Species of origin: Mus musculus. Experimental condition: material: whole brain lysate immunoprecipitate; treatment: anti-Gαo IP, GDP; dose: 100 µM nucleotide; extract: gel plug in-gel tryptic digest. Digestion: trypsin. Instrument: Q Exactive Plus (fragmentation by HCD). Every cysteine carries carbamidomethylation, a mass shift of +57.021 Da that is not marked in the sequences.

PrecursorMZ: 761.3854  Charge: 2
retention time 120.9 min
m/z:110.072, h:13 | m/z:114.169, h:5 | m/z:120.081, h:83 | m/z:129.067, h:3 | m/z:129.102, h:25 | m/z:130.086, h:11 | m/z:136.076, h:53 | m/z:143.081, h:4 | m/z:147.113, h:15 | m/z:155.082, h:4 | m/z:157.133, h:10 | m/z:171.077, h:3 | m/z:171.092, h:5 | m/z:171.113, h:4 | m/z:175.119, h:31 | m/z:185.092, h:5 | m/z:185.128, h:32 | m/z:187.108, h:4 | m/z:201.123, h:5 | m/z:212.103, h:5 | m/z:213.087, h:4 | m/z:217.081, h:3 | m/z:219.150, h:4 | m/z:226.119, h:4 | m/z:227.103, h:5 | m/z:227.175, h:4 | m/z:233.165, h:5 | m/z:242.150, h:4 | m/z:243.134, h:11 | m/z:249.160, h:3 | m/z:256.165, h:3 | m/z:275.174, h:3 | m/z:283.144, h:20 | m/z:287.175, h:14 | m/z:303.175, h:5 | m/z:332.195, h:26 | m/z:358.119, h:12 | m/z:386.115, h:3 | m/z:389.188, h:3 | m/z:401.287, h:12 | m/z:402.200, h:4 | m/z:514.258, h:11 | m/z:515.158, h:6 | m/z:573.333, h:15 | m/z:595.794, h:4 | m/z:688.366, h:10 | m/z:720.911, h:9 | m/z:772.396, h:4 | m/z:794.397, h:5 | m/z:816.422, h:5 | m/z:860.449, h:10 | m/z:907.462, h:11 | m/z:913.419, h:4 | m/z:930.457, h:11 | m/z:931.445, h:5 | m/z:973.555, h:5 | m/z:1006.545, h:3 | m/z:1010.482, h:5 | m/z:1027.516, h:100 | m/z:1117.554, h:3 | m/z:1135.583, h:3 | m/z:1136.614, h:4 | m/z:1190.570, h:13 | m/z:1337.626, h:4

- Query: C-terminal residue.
  Arginine (R).

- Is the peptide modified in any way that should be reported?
  No, there is none to report.

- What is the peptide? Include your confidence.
  LAFYPNQDGDILR
How sure: 0.99

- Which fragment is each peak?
  120.08 imm(F), 136.08 imm(Y), 157.13 a2, 175.12 y1, 185.13 b2, 212.10 internal PN, 227.18 internal IL, 332.20 b3, 401.29 y3, 514.26 y9^2+, 573.33 y5, 595.79 y10^2+, 688.37 y6, 816.42 y7, 930.46 y8, 1010.48 y9-NH3, 1027.52 y9, 1190.57 y10, 1337.63 y11

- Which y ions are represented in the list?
  y1, y3, y5, y6, y7, y8, y9, y10 and y11.

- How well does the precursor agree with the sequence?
  The error is -4.0 ppm, given a calculated m/z of 761.3884.